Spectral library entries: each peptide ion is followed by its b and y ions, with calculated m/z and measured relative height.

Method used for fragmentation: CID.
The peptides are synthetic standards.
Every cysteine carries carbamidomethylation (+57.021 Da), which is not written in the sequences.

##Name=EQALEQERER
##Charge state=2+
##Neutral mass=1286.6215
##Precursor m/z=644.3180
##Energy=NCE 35
mass/charge | Abundance | Ion
--- | --- | ---
258.108 | 71 | b2
304.162 | 124 | y2
329.146 | 68 | b3
359.186 | 162 | y5++
423.707 | 32 | y6++
442.230 | 97 | b4
460.263 | 328 | y3
480.249 | 95 | y7++
492.741 | 10 | b8++
515.767 | 254 | y8++
557.262 | 9 | b9++
571.272 | 590 | b5
579.797 | 1000 | y9++
589.305 | 57 | y4
699.331 | 64 | b6
717.364 | 194 | y5
828.373 | 94 | b7
846.406 | 65 | y6
959.490 | 30 | y7
984.474 | 92 | b8
1030.528 | 44 | y8
1113.517 | 573 | b9
1158.586 | 3 | y9

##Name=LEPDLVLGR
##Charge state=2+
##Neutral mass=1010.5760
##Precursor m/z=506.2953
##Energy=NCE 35
mass/charge | Abundance | Ion
--- | --- | ---
175.119 | 21 | y1
232.140 | 22 | y2
243.134 | 352 | b2
279.192 | 3 | y5++
340.187 | 10 | b3
345.224 | 42 | y3
385.232 | 1000 | y7++
444.293 | 34 | y4
449.753 | 80 | y8++
455.214 | 29 | b4
557.377 | 15 | y5
568.298 | 23 | b5
667.366 | 22 | b6
672.404 | 21 | y6
769.457 | 862 | y7
780.450 | 24 | b7
837.472 | 11 | b8
898.499 | 4 | y8

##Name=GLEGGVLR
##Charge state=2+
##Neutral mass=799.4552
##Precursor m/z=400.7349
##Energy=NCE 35
mass/charge | Abundance | Ion
--- | --- | ---
171.113 | 511 | b2
175.119 | 90 | y1
222.650 | 4 | y4++
251.161 | 6 | y5++
288.203 | 168 | y2
300.155 | 232 | b3
315.682 | 257 | y6++
357.177 | 93 | b4
372.224 | 22 | y7++
387.271 | 61 | y3
414.198 | 25 | b5
444.293 | 189 | y4
501.314 | 817 | y5
513.267 | 60 | b6
626.351 | 58 | b7
630.357 | 1000 | y6

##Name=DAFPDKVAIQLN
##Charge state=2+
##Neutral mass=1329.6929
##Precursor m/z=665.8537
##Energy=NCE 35
mass/charge | Abundance | Ion
--- | --- | ---
187.071 | 6 | b2
246.145 | 66 | y2
334.140 | 102 | b3
374.203 | 141 | y3
387.195 | 12 | b7++
393.248 | 11 | y7++
422.714 | 17 | b8++
431.193 | 15 | b4
479.256 | 31 | b9++
487.287 | 116 | y4
499.287 | 133 | y9++
543.285 | 320 | b10++
546.219 | 28 | b5
558.325 | 62 | y5
572.822 | 146 | y10++
599.827 | 1000 | b11++
608.340 | 218 | y11++
657.393 | 244 | y6
674.314 | 29 | b6
773.383 | 152 | b7
785.488 | 75 | y7
844.420 | 290 | b8
900.515 | 47 | y8
957.504 | 448 | b9
997.568 | 265 | y9
1085.563 | 287 | b10
1144.636 | 4 | y10
1198.647 | 61 | b11
1215.673 | 3 | y11